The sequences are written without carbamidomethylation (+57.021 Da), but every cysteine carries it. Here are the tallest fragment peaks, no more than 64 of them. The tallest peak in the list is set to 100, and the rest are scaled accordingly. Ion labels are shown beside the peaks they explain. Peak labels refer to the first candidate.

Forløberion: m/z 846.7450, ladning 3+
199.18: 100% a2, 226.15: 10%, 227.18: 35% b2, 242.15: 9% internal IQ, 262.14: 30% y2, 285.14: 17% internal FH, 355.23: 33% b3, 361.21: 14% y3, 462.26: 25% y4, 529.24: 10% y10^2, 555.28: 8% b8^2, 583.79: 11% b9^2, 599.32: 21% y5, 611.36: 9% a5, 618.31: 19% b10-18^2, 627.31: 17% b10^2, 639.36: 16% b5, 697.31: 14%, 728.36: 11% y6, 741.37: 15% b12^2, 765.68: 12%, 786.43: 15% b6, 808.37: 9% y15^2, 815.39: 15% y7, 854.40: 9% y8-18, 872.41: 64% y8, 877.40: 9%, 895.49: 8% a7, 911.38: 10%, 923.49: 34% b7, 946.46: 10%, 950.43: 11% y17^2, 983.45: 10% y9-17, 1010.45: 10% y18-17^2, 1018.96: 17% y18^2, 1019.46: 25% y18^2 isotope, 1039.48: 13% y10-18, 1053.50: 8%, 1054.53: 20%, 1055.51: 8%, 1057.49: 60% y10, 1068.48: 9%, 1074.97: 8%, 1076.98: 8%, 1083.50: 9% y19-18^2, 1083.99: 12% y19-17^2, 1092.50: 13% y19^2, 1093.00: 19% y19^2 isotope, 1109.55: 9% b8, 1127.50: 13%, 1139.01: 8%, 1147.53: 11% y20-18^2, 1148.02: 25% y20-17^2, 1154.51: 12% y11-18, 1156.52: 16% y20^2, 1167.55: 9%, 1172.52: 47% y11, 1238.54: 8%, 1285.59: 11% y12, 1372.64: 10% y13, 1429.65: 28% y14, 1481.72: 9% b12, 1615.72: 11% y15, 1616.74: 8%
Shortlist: {"LIQFHFHWGSLDGQGSEHTVDK": "99%"}
Chemical formula: C115H164N32O34 | Calculated monoisotopic mass: 2537.2088 Da | Precursor mass error: +1.7 ppm | Explained intensity: 85% | Cleavages seen: 18 of 21 | From protein: Carbonic anhydrase 2 (CA2, P00918) | Position in protein: 90-111 | Protein's organism: Homo sapiens

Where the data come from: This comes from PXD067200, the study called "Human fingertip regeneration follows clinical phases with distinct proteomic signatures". The sample material stems from Homo sapiens. The sample: material: wound fluid; clinical group: fingertip amputation wound; treatment: silicone finger cap. The protein sample was treated with trypsin for digestion. The spectra were recorded on Q Exactive HF.